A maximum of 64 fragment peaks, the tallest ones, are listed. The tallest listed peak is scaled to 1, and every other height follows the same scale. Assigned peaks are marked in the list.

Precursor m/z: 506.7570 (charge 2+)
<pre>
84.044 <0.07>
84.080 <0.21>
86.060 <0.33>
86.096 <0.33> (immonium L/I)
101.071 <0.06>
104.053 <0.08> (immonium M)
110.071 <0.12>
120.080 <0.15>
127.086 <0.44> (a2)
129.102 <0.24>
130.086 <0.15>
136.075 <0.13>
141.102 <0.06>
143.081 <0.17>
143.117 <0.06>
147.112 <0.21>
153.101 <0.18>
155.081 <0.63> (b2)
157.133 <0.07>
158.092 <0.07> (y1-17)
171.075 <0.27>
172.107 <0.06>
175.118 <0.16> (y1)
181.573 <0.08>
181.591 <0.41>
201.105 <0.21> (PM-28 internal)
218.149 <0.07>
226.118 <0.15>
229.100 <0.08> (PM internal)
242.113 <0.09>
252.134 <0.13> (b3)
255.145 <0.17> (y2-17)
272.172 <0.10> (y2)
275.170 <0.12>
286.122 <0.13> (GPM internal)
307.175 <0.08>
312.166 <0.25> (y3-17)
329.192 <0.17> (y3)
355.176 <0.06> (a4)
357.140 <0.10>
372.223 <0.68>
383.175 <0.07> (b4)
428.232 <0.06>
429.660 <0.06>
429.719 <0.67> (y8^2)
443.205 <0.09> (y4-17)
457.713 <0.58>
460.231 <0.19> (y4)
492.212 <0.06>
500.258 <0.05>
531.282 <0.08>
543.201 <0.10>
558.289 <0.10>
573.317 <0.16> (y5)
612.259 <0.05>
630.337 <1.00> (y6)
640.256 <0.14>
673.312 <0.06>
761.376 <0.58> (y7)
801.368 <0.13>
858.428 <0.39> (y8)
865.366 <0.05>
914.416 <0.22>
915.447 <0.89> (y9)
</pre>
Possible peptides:
1. PGPMGLMGPR: near certain, 99%
Modifications: none | Molecular formula: C43H73N13O11S2 | Calculated mass: 1011.4994 Da | Explained intensity: 54% | Bond coverage: 9 of 9 | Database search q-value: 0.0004 | Source protein: Collagen alpha-2(I) chain (COL1A2, P08123) | Position in protein: 90-99 | Organism: Homo sapiens | Order taken from the database: none

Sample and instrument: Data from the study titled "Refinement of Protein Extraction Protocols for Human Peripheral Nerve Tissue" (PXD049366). organism=Homo sapiens. Sample conditions: material: sural nerve tissue, fresh frozen; extract: 8 M urea, Bioruptor sonication. The protein sample was treated with trypsin for digestion. The spectra come from Orbitrap Eclipse, and fragmentation was by HCD.